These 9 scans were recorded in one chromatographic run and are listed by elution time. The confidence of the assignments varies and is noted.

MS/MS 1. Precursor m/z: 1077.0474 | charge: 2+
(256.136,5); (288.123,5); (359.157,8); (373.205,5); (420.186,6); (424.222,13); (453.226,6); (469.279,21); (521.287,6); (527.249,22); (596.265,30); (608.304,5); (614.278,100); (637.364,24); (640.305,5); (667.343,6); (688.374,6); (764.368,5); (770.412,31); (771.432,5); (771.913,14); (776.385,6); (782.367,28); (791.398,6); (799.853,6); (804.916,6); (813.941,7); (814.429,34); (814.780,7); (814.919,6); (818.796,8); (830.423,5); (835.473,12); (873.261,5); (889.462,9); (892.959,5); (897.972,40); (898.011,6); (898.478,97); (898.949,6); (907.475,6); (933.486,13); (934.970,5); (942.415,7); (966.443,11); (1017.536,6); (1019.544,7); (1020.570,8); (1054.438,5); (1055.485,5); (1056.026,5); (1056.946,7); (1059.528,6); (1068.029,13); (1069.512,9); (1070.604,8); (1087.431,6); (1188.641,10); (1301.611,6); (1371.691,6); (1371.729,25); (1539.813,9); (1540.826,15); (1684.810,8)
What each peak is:
- b3, 288.123
- b4, 359.157
- int(PASPA), 424.222
- y4, 469.279
- b6, 527.249
- b7-H2O, 596.265
- b7, 614.278
- y6, 637.364
- b9-H2O, 764.368
- y16++, 770.412
- b9, 782.367
- y17-H2O++, 804.916
- y17++, 813.941
- y8, 835.473
- y19-NH3++, 889.462
- y19++, 897.972
- y20++, 933.486
- b11, 966.443
- y10, 1019.544
- prec-H2O++, 1068.029
- y14, 1371.729
- y16, 1539.813
- y16 isotope, 1540.826
- b19, 1684.810
Best candidate: ESAAPASPAPSPAPSPTPAPPQK (prob. 90%)
PTMs: none; Bond coverage: 10 of 22

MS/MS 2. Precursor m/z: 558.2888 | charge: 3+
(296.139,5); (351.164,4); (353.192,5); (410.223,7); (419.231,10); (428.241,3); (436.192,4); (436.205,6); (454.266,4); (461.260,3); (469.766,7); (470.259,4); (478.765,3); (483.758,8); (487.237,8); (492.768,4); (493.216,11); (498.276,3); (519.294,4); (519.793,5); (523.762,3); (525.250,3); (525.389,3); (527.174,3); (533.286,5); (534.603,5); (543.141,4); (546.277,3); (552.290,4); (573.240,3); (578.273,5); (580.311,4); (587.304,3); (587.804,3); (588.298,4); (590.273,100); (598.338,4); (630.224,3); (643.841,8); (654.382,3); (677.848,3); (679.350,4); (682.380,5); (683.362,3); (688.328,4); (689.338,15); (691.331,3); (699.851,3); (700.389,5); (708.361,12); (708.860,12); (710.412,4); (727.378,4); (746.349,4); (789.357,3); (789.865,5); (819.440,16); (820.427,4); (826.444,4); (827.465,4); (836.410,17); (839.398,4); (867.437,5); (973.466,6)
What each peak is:
- b7-H2O++, 410.223
- b7++, 419.231
- y3, 436.192
- b8-H2O++, 483.758
- y8++, 487.237
- b8++, 492.768
- y4, 493.216
- b9-H2O++, 533.286
- prec-H2O+++, 552.290
- y5-NH3, 573.240
- b5, 587.304
- y5, 590.273
- y11++, 643.841
- b6-H2O, 682.380
- b6-NH3, 683.362
- y6, 689.338
- y12-NH3++, 699.851
- b6, 700.389
- y12++, 708.361
- y12++ isotope, 708.860
- b7-H2O, 819.440
- b7-NH3, 820.427
- y7, 836.410
- y8, 973.466
Best candidate: EKELSIHFVPGSC[Propionamide]R (prob. 99%)
PTMs: propionamide on C13; Bond coverage: 9 of 13

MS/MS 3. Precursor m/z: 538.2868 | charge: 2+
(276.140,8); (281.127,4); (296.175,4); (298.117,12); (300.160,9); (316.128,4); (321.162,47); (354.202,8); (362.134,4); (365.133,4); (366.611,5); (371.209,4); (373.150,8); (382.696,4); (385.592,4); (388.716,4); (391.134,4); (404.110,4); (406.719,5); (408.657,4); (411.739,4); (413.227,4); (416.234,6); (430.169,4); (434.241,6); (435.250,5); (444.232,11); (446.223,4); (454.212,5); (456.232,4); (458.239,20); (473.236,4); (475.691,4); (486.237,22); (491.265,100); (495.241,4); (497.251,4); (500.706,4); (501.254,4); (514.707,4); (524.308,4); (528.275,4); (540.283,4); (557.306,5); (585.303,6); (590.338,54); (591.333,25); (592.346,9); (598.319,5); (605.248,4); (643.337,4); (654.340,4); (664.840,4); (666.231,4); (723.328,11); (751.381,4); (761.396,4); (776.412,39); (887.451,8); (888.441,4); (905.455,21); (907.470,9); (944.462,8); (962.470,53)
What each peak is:
- int(EW-H2O), 298.117
- b3, 300.160
- int(EW), 316.128
- y2, 321.162
- int(GEW), 373.150
- y6++, 388.716
- y3-H2O, 416.234
- y3, 434.241
- y7-H2O++, 444.232
- a4, 458.239
- y8-NH3++, 473.236
- b4, 486.237
- y4, 491.265
- a5, 557.306
- b5, 585.303
- y5, 590.338
- y6, 776.412
- y7-H2O, 887.451
- y7-NH3, 888.441
- y7, 905.455
- y8-H2O, 944.462
- y8, 962.470
Best candidate: LGEWVGLC[Propionamide]K (prob. 99%)
PTMs: propionamide on C8; Bond coverage: 7 of 8

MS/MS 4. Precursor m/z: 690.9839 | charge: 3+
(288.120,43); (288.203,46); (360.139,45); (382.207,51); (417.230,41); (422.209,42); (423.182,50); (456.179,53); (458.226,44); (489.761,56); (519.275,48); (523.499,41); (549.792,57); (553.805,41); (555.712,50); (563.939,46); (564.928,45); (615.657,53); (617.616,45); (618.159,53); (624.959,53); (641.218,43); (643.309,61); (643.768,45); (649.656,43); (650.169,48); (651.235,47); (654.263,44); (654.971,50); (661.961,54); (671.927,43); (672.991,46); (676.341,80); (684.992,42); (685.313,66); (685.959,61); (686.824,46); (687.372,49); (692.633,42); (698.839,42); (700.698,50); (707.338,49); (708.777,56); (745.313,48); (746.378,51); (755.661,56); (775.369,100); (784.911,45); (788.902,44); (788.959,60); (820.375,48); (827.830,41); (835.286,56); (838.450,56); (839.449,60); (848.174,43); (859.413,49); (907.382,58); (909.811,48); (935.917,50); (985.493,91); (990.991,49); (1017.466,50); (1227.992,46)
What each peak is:
- y5, 676.341
- prec-NH3+++, 685.313
- y12++, 775.369
Best candidate: SPC[Propionamide]YIDKDC[Propionamide]DLDIVC[Propionamide]R (prob. 60%)

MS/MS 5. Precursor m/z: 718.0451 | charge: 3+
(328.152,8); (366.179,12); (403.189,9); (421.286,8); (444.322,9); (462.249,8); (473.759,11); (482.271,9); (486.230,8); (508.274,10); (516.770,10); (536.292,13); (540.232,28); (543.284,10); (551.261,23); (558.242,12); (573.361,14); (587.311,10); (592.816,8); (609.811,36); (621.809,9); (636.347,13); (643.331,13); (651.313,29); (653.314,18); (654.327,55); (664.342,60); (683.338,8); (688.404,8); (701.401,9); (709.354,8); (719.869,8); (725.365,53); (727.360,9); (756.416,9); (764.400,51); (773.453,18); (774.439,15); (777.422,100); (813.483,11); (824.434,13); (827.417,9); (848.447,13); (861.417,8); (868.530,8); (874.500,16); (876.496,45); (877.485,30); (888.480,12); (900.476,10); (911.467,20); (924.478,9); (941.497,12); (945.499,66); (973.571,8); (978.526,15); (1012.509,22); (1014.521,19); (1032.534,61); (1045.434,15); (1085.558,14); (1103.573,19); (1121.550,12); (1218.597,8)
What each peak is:
- b6, 643.331
- y5, 654.327
- y6, 725.365
- b7, 756.416
- y7, 824.434
- y8, 911.467
- b9-NH3, 924.478
- b9, 941.497
- y9, 1012.509
Best candidate: VLTAEELNAAQTSVAYGC[Propionamide]IK (prob. 90%)
PTMs: propionamide on C18; Bond coverage: 8 of 19
Another precursor seems to contribute: NAIHDILVSSASGNSNELALK (3+, m/z 718.38): b5 551.261, y5 573.361, b6 664.342, y7 774.439, b7 777.422, b8 876.496, y8 888.480, y9 945.499, y10 1032.534, y11 1103.573

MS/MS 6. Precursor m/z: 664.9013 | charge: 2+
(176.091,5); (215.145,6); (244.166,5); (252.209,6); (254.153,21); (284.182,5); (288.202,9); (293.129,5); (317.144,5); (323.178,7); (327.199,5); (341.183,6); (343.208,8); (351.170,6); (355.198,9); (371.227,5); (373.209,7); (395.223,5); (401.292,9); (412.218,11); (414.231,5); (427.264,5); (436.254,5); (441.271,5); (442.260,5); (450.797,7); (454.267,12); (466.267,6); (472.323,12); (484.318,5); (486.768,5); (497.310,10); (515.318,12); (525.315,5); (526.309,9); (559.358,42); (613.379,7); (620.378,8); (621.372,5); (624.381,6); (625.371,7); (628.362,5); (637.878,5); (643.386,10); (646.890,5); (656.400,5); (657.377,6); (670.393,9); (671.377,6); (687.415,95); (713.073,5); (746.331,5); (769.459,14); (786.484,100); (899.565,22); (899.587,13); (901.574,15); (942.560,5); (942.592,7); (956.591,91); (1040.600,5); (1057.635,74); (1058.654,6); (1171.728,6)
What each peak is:
- y2, 288.202
- y3, 401.292
- y4, 472.323
- y5, 559.358
- y6-NH3, 613.379
- prec-NH3++, 656.400
- y7-NH3, 769.459
- y7, 786.484
- y8, 942.592
Best candidate: MAAIRRASAILR (prob. 98%)
PTMs: none; Bond coverage: 6 of 11

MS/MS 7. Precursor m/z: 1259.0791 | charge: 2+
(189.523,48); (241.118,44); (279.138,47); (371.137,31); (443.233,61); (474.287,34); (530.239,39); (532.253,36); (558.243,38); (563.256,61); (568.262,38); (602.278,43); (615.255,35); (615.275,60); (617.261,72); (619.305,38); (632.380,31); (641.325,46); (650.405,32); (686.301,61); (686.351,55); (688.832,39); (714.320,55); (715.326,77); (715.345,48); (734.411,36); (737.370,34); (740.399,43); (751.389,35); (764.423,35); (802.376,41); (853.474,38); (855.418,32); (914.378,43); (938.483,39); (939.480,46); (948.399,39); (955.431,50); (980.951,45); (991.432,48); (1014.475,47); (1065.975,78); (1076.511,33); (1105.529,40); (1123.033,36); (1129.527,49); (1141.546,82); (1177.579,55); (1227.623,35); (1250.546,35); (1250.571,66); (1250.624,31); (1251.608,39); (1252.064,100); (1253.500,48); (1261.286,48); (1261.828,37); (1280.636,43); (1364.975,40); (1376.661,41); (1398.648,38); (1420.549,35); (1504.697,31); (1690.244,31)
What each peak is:
- a4, 530.239
- b4, 558.243
- b5, 615.255
- y5-NH3, 632.380
- b6, 714.320
- y6, 764.423
- y13++, 802.376
- y7, 938.483
- y7 isotope, 939.480
- prec-NH3++, 1250.571
- y12, 1504.697
Best candidate: [Gln->pyro-Glu]-QYPWGVAEVENGEHC[Propionamide]DFTILR (prob. 90%)
PTMs: cyclisation to pyroglutamate on the N-terminus and propionamide on C15; Bond coverage: 7 of 20

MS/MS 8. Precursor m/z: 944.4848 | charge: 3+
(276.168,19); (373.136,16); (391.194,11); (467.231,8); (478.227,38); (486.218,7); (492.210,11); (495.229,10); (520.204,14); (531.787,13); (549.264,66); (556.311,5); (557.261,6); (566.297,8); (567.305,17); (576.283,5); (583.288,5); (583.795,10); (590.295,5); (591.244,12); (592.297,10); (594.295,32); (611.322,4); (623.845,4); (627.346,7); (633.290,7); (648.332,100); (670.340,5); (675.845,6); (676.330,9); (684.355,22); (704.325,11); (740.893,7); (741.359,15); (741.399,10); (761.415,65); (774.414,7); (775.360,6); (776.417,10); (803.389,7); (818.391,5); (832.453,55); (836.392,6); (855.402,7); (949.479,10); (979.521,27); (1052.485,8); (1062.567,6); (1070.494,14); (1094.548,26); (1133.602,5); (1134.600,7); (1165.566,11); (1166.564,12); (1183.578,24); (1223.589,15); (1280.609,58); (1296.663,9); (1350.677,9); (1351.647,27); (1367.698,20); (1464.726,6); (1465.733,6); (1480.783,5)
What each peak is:
- y2, 276.168
- int(AGED), 373.136
- y3, 391.194
- a4, 467.231
- y4, 478.227
- b4, 495.229
- y5, 549.264
- a5, 566.297
- b5-H2O, 576.283
- b5, 594.295
- y6, 648.332
- y13++, 676.330
- b6, 741.359
- y7, 761.415
- y8, 832.453
- b7, 855.402
- y9, 979.521
- b10-H2O, 1052.485
- b10, 1070.494
- y10, 1094.548
- b11-H2O, 1165.566
- b11-H2O isotope, 1166.564
- b11, 1183.578
- y11, 1223.589
- y12, 1280.609
- b12, 1296.663
- b13-NH3, 1350.677
- y13, 1351.647
- b13, 1367.698
- y14, 1464.726
- y14 isotope, 1465.733
- b14, 1480.783
Best candidate: FSPYVFNGGTILAIAGEDFAIVASDTR (prob. 99%)
PTMs: none; Bond coverage: 20 of 26

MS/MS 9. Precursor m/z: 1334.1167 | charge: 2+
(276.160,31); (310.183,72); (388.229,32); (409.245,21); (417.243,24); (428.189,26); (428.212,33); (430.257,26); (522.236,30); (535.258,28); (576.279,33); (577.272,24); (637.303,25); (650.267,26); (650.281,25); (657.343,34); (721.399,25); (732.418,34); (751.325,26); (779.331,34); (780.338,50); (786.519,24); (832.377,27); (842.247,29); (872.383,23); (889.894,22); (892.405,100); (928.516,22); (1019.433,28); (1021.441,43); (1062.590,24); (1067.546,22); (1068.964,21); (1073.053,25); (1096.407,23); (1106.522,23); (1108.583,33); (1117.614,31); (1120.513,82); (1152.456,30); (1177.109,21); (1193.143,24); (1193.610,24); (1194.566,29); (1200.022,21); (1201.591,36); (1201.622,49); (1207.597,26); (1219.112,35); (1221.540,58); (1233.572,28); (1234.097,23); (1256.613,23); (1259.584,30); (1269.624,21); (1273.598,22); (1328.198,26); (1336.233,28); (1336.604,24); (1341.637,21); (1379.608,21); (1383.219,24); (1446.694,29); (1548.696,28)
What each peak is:
- y3, 409.245
- b4, 535.258
- b5, 650.281
- a6, 751.325
- b6, 779.331
- b7, 892.405
- b8, 1021.441
- y8, 1120.513
- b10, 1221.540
- y20-H2O++, 1269.624
- y11, 1446.694
Best candidate: [Gln->pyro-Glu]-QFLYDEIEAEVNLC[Propionamide]FDQFVYK (prob. 90%)
PTMs: cyclisation to pyroglutamate on the N-terminus and propionamide on C14; Bond coverage: 8 of 20

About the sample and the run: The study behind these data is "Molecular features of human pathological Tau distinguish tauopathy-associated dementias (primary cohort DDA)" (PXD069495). The sample was taken from Homo sapiens. The sample: material: cerebral cortex; clinical group: chronic traumatic encephalopathy; extract: sarkosyl-insoluble fraction. Protein digestion was performed with trypsin. MS instrument: timsTOF Pro.